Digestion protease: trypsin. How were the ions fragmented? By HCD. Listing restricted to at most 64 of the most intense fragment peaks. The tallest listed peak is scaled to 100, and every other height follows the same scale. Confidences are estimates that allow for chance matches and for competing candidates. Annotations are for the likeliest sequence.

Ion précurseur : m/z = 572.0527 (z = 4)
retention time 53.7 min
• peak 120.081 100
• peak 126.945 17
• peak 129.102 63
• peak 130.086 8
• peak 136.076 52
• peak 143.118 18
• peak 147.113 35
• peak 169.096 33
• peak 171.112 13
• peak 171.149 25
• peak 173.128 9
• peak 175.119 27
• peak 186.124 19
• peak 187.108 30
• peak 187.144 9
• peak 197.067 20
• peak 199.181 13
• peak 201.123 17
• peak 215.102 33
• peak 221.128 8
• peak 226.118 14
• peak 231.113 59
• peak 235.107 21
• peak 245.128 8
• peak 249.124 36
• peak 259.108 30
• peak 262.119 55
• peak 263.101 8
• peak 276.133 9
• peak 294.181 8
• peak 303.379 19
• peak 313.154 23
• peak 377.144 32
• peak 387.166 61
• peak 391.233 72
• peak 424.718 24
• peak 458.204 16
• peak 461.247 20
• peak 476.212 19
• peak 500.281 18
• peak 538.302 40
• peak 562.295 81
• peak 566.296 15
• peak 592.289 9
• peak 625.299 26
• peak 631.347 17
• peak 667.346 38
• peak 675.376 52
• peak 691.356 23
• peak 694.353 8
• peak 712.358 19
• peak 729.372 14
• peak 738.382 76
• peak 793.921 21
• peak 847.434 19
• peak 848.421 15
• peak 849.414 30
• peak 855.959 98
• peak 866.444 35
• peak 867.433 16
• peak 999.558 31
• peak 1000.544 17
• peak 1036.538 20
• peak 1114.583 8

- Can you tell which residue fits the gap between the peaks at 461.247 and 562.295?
  Subtraction gives 101.048, which matches the residue mass of threonine (T) (101.048).

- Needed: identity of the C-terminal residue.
  Arginine (R).

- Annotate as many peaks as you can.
  y1 (175.12), y4 (461.25), y5 (562.30), y6 (675.38), y9 (999.56), y9++ (500.28), y10 (1114.58), y15++ (855.96), y19+++ (729.37), b2 (215.10), b4 (476.21), b4-H2O (458.20), a2 (187.11), internal-DFN (377.14), internal-PQDKKD (712.36), imm(F) (120.08)

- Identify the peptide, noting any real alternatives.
  1. VDFNVPQDKKDPNIITNTAR (0.99)

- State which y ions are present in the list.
  y1, y4, y5, y6, y9, y10, y15 and y19.

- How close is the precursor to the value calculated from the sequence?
  Calc. m/z 572.0526, error +0.2 ppm.

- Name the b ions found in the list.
  b2 and b4.